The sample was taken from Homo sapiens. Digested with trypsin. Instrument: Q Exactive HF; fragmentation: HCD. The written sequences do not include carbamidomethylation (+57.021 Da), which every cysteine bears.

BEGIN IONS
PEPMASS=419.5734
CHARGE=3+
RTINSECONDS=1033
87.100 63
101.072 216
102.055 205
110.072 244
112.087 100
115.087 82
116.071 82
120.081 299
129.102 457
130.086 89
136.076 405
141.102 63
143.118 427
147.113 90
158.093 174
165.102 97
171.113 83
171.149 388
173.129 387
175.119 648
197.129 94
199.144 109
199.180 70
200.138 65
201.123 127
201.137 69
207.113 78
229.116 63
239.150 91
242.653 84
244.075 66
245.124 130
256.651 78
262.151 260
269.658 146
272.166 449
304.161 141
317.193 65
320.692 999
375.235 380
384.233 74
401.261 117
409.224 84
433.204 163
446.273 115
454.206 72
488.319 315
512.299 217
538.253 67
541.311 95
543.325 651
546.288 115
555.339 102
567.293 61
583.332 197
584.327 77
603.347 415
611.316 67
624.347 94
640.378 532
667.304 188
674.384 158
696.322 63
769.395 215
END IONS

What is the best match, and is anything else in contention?
VRQQAADLISR
Reliability: 99%

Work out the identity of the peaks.
Q immonium 101.072, R-NH3 immonium 112.087, b2-NH3^2 120.081, y1-NH3 158.093, y1 175.119, b2-NH3 239.150, y2-NH3 245.124, b4^2 256.651, y2 262.151, y3 375.235, b3 384.233, y4 488.319, b4 512.299, a5 555.339, b5 583.332, y5 603.347, y6 674.384, b7 769.395

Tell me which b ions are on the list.
b3, b4, b5 and b7.

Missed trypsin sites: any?
1 missed, following R2.